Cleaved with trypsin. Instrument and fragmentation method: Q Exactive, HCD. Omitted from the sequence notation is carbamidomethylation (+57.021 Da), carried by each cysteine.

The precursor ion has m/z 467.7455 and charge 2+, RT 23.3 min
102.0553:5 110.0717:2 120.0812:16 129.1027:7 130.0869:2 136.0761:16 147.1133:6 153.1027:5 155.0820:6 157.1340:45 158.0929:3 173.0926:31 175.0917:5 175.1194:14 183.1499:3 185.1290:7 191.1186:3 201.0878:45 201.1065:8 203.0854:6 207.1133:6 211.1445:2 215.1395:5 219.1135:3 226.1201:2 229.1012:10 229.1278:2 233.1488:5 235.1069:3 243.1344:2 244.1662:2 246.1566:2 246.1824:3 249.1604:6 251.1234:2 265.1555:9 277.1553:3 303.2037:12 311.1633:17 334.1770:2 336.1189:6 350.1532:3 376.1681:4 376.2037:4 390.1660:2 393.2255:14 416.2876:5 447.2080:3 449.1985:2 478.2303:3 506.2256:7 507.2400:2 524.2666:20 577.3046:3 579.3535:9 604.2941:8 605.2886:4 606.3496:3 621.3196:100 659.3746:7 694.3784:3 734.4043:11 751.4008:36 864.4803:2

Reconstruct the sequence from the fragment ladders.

Precursor at m/z 467.7455 and 2+, hence neutral mass 933.476 Da.

From a start of water plus a proton (19.018), the y ions read from the C-terminal end:
y1 175.1194: +156.1016 = R
y2 246.1566: +71.0372 = A
y3 393.2255: +147.0689 = F
y4 524.2666: +131.0411 = M
y5 621.3196: +97.0530 = P
y6 734.4043: +113.0847 = L/I
Last y -> MH+ (whole peptide): 200.08 = maybe A + E; order not shown

Putting the steps together: <200.08>LPMFAR. This is not a full sequence. I and L are not distinguished.

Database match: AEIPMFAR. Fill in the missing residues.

200.08 Da is AE, whose residues add up to 200.080.
Whole peptide: calculated 933.474 Da, measured 933.476.

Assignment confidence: very high
Assigned peaks: 621.3196 (y5) | 201.0878 (b2) | 173.0926 (a2) | 524.2666 (y4) | 311.1633 (y5++) | 120.0812 (imm F) | 393.2255 (y3) | 175.1194 (y1) | 734.4043 (y6) | 229.1012 (int PM) | 201.1065 (int PM-CO) | 604.2941 (y5-NH3) | 215.1395 (int EI-CO) | 102.0553 (imm E) | 376.1681 (int PMF) | 350.1532 (int MFA) | 219.1135 (int FA) | 183.1499 (int IP-CO) | 158.0929 (y1-NH3) | 447.2080 (int PMFA) | 191.1186 (int FA-CO) | 229.1278 (y2-NH3) | 211.1445 (int IP) | 246.1566 (y2) | 507.2400 (y4-NH3) | 243.1344 (int EI)